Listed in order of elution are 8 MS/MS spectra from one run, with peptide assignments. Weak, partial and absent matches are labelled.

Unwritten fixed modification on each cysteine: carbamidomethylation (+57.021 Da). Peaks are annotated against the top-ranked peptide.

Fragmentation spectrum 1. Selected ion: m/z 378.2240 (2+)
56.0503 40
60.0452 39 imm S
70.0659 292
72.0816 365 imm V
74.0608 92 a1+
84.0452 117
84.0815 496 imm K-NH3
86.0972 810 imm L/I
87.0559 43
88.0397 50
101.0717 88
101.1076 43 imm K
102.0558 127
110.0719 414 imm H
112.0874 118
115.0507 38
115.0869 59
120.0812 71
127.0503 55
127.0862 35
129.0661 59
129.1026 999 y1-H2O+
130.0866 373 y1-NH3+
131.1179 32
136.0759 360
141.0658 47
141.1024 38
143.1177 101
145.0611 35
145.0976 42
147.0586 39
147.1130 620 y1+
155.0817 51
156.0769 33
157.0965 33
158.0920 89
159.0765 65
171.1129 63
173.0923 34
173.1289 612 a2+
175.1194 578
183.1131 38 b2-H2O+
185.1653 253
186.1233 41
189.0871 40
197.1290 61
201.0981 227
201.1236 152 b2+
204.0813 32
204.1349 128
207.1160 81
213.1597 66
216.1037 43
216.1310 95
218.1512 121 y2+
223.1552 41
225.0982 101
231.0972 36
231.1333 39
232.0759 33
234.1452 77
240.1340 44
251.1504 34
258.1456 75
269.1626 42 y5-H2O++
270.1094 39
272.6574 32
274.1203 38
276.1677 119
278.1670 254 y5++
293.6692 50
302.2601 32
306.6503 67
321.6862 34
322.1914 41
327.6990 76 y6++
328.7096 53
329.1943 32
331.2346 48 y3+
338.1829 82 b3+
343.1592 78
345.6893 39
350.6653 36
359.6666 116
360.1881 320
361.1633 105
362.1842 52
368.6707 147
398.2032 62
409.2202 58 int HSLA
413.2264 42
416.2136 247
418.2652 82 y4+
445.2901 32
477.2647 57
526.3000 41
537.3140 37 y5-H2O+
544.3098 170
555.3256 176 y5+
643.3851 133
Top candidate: TVHSLAK
Match probability: 0.75
Other possibilities: TVHLTGK (0.15)
More than one peptide fits the precursor and some of the fragments.

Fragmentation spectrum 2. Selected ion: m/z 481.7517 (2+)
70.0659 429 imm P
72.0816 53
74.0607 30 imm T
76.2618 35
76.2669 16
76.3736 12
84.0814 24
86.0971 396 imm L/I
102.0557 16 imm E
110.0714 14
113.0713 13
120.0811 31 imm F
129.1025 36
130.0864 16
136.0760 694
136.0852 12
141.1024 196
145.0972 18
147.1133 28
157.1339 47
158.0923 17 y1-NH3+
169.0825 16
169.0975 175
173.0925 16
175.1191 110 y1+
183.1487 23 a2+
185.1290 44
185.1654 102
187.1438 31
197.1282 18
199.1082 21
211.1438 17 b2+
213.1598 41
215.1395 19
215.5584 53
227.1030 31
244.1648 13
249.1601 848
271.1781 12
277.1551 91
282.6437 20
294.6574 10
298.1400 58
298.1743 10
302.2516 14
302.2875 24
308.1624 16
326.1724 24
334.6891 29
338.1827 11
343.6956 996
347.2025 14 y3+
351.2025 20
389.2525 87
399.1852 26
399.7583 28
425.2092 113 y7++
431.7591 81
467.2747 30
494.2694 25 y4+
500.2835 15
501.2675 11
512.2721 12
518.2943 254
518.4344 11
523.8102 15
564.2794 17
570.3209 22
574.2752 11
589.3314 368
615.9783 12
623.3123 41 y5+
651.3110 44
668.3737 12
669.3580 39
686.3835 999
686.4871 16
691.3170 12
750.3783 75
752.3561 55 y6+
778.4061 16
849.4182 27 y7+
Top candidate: LPEEFATR
Match probability: 0.75
Probable co-eluting peptide: YIPAETLR (2+, m/z 481.77): 277.1551 = b2+ | 389.2525 = y3+ | 518.2943 = y4+ | 589.3314 = y5+ | 686.3835 = y6+

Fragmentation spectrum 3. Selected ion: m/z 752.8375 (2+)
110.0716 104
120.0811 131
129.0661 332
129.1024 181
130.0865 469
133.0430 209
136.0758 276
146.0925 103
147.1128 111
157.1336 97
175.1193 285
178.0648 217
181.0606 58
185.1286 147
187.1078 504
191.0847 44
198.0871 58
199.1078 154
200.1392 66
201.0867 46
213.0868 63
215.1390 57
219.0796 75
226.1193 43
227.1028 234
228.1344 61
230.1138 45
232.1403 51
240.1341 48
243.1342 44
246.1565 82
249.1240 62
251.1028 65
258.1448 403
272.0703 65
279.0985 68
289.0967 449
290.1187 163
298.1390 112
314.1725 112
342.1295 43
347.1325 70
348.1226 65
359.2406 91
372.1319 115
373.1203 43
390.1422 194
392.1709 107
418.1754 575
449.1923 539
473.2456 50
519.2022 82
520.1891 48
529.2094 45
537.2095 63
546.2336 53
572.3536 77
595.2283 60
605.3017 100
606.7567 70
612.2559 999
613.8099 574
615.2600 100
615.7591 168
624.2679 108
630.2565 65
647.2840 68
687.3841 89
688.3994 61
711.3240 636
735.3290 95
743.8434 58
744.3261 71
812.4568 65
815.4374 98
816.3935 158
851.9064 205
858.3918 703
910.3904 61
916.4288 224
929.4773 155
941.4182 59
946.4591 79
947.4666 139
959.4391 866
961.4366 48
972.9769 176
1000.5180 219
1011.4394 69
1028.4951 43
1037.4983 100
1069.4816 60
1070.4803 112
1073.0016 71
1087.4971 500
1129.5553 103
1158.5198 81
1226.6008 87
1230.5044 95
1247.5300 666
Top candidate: no reliable match

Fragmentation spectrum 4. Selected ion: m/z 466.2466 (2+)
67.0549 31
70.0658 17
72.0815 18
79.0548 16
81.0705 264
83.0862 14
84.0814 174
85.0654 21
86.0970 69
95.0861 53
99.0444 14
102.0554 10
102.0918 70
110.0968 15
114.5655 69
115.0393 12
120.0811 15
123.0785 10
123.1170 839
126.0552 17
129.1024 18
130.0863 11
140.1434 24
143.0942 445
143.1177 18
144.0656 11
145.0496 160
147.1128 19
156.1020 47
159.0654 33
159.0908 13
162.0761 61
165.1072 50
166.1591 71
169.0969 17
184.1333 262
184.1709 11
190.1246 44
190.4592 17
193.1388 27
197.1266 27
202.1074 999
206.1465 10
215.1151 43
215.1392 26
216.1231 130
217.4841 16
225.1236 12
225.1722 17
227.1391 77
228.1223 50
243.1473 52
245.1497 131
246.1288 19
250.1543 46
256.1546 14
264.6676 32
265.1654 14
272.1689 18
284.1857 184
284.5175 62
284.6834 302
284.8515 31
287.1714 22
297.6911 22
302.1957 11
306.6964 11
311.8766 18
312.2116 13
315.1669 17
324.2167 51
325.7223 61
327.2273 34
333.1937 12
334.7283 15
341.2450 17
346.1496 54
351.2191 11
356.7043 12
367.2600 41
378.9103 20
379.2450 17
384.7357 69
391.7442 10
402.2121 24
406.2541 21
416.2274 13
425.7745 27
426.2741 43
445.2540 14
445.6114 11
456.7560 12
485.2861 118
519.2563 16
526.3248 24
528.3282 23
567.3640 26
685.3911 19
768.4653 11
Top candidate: unidentified

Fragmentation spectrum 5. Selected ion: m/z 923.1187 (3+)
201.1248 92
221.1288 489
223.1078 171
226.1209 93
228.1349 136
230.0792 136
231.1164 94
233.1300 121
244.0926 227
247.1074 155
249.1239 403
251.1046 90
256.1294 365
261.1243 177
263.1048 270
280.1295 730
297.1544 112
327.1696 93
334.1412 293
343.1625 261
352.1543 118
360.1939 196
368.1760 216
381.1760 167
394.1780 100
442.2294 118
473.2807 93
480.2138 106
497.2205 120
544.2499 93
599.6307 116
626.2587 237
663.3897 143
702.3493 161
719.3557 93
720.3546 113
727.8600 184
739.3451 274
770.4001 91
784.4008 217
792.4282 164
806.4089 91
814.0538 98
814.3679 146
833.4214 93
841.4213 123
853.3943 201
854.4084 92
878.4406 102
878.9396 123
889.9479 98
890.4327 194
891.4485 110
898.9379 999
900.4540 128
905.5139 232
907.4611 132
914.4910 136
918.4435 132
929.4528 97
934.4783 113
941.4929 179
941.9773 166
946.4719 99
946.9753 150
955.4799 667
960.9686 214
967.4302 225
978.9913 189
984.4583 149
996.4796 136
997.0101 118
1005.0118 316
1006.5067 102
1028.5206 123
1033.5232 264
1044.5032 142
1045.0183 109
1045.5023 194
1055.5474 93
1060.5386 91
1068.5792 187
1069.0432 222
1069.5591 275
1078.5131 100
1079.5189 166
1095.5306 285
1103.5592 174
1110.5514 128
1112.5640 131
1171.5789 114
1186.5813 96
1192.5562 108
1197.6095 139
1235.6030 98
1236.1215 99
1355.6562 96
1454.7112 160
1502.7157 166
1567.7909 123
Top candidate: unknown

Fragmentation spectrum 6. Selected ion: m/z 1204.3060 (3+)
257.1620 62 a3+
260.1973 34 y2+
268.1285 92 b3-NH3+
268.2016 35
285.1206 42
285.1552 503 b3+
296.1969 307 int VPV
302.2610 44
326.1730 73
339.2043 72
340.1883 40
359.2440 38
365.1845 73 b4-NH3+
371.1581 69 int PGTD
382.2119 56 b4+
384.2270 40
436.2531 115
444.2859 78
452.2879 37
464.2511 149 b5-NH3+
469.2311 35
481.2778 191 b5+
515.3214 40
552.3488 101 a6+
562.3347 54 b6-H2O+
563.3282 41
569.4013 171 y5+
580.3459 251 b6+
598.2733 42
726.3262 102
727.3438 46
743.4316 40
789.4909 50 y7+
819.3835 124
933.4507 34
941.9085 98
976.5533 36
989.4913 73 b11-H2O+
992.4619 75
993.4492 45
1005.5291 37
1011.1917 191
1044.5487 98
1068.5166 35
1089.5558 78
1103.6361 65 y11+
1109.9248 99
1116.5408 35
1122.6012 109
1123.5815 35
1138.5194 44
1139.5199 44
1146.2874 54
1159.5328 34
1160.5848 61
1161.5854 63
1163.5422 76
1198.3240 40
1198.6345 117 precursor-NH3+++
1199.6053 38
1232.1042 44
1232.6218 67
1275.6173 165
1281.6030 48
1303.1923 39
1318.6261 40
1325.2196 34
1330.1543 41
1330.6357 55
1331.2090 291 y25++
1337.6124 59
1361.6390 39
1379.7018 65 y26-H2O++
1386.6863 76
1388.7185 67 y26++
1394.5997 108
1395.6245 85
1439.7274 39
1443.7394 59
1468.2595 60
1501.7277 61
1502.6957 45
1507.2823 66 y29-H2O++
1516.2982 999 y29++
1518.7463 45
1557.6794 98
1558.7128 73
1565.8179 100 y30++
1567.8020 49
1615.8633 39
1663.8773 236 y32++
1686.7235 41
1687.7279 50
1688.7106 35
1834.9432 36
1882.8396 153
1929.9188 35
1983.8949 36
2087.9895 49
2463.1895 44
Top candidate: QGVPVVPGTDGPVTTIEEARDFIEGTGVGYPVIIK
Match probability: 0.90
Monoisotopic mass: 3609.8930 Da

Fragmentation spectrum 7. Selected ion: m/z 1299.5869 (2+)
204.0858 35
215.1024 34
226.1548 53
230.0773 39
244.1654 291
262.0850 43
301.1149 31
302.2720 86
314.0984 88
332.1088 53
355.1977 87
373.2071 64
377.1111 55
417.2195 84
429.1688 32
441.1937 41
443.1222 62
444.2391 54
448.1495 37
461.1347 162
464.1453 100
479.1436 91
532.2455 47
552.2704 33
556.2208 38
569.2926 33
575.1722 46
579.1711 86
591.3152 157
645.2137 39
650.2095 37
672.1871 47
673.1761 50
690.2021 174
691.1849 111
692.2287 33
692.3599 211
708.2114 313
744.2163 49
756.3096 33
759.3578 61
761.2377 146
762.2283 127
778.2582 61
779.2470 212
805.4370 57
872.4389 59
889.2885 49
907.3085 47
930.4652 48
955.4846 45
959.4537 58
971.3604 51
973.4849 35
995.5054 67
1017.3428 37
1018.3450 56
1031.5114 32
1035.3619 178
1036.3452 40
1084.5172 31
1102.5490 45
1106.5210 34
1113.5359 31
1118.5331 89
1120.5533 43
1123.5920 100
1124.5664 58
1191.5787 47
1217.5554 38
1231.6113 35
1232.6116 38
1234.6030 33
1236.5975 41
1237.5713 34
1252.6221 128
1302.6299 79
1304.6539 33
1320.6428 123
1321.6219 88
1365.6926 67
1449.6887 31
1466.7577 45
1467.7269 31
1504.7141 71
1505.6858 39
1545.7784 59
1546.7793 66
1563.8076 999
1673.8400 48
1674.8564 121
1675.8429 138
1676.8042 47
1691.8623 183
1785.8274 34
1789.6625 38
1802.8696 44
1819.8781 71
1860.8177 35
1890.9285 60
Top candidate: not identified

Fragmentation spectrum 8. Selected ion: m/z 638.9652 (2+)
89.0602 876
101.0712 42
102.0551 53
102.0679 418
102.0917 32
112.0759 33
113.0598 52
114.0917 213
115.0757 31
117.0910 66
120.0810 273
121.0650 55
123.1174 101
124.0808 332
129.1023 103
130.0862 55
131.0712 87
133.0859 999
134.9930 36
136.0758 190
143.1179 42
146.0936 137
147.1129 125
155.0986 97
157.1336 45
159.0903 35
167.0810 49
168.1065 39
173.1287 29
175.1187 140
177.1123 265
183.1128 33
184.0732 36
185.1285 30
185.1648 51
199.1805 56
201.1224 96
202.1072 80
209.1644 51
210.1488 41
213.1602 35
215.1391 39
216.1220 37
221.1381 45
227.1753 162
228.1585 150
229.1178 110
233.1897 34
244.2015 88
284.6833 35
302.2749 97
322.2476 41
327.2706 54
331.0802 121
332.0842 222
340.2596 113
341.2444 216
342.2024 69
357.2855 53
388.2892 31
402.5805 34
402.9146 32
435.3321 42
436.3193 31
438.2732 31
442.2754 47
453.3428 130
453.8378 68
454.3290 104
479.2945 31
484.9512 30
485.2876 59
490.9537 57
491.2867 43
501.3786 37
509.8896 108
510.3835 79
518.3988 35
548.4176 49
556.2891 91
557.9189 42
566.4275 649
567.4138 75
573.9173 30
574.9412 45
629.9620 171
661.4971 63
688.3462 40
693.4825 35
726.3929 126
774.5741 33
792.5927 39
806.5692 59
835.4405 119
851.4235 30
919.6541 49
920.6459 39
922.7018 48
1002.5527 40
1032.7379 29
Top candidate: no confident match

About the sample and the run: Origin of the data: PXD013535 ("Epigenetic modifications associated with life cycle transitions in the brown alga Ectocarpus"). Source organism: Ectocarpus siliculosus. Sample details: strain: Ec32; material: histones from isolated nuclei; extract: acid-extracted histones, SDS-PAGE gel band, protease digest. Protein cleavage by trypsin. How were the spectra acquired? On Q Exactive HF-X, using HCD.